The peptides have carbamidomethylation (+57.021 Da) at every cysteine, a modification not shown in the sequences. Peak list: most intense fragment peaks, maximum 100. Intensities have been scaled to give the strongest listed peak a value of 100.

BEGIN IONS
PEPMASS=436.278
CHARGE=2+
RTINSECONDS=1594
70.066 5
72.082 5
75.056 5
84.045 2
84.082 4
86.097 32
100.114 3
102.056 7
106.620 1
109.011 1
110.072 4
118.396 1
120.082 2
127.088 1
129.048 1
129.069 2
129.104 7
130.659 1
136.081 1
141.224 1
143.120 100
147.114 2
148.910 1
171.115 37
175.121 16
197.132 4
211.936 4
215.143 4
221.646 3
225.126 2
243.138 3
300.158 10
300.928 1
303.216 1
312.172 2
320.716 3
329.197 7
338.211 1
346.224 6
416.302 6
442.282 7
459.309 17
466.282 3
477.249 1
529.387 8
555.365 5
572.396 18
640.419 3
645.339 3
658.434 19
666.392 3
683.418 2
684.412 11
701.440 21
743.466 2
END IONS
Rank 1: AVEGVLKR
Conf.: 95%
Formula: C38H70N12O11
Matched intensity: 65%
Bond coverage: 5 of 7
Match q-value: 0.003
Source protein: von Willebrand factor A domain-containing protein 8 (VWA8, A3KMH1)
Residues: 354-361
Taxon: Homo sapiens
Specificity: one end was not made by the enzyme
Fragment annotation:
72.082: immonium V
84.045: immonium E-H2O
84.082: immonium K-NH3
86.097: immonium L/I
102.056: immonium E
143.120: a2
171.115: b2
175.121: y1
300.158: b3
303.216: y2
416.302: y3
555.365: y5-NH3
572.396: y5
683.418: y6-H2O
684.412: y6-NH3
701.440: y6

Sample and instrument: The sample was obtained from Homo sapiens. The sample: strain: HK-2; material: cells. Digestion was done with trypsin. The spectra come from Q Exactive, and fragmentation was by HCD.